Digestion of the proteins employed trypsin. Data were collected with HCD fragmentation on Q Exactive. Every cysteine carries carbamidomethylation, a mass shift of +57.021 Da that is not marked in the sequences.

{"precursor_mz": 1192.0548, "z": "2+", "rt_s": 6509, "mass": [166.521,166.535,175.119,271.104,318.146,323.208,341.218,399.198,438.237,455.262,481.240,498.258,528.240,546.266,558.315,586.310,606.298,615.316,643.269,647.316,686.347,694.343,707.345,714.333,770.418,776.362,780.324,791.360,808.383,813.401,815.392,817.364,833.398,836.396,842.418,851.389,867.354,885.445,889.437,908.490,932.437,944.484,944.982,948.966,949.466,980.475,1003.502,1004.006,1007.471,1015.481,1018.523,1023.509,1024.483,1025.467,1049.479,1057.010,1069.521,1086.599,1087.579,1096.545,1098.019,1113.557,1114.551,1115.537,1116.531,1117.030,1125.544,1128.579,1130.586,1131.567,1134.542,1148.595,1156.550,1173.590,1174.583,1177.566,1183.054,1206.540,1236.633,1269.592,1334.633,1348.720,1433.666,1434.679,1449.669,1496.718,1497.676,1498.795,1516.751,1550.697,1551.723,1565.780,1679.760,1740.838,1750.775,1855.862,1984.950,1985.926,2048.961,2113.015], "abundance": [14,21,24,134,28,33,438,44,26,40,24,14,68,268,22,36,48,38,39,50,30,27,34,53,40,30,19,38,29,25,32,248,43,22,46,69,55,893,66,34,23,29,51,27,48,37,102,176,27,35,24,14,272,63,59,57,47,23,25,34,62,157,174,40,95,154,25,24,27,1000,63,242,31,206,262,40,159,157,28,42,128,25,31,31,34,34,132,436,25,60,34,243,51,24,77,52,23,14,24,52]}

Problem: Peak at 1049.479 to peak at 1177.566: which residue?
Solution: Observed difference: 128.087. Matching residue: lysine (K). Residue mass: 128.095.

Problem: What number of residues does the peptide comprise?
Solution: The peptide has 21 residues.

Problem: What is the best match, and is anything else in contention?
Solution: STFPSLAETDKPELSHDEKHD
Confidence: very high, 99%
Runners-up: nothing close

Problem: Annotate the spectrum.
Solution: {"y2": 271.10, "y3": 399.20, "y4": 528.24, "y5": 643.27, "y6": 780.32, "y7": 867.35, "y10": 1206.54, "y11": 1334.63, "y12": 1449.67, "y13": 1550.70, "y14": 1679.76, "y15": 1750.78, "y16²⁺": 932.44, "y18²⁺": 1024.48, "y19²⁺": 1098.02, "b8": 833.40, "b10": 1049.48, "b11": 1177.57, "b14": 1516.75, "b16": 1740.84, "b17": 1855.86, "b18": 1984.95, "b19": 2113.02, "b19²⁺": 1057.01, "b20²⁺": 1125.54, "y18-H2O²⁺": 1015.48, "b3-H2O": 318.15, "b6-H2O": 615.32, "b7-H2O": 686.35, "b8-H2O": 815.39, "b20-H2O²⁺": 1116.53, "b20-NH3²⁺": 1117.03, "prec-H2O²⁺": 1183.05, "int PSLAE": 498.26}